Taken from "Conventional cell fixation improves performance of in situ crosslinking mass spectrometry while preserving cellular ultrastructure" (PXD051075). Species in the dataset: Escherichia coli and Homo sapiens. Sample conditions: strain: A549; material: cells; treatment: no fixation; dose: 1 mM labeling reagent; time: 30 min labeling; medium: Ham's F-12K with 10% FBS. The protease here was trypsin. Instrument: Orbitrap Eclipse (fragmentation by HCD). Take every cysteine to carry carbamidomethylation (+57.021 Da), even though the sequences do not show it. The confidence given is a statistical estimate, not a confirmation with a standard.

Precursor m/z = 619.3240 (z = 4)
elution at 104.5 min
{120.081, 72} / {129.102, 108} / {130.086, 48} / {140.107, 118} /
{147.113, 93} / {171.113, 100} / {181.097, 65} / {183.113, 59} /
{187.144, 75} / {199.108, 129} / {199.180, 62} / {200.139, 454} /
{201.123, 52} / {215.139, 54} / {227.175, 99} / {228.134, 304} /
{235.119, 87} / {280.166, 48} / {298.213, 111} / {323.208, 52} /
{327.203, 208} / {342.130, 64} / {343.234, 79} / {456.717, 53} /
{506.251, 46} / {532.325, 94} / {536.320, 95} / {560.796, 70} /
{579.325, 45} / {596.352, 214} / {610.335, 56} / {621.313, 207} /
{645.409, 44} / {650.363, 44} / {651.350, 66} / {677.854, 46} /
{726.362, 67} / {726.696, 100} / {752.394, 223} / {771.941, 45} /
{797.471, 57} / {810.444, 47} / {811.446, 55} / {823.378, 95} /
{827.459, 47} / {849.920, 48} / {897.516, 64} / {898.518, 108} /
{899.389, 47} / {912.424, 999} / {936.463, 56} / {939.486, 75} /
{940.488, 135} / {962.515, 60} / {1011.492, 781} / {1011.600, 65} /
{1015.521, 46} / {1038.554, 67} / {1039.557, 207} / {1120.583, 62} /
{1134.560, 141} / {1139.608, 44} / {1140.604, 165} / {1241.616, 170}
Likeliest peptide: IK(prop)PHLMSQELPEDWDKQPVK
Match confidence: very low, 35%
Close rivals: -
Precursor neutral mass: 2473.267 Da
What each peak is: y10²⁺ = 621.313, y10 = 1241.616, b2 = 298.213, y1-H2O = 129.102, y18³⁺ isotope = 726.696, b4 = 532.325, y1 = 147.113, y3 = 343.234, b9²⁺ = 560.796, y18³⁺ = 726.362, b9 = 1120.583, b5²⁺ = 323.208, y14²⁺ = 849.920, y1-NH3 = 130.086, y8 = 1015.521, y11²⁺ = 677.854, b5 = 645.409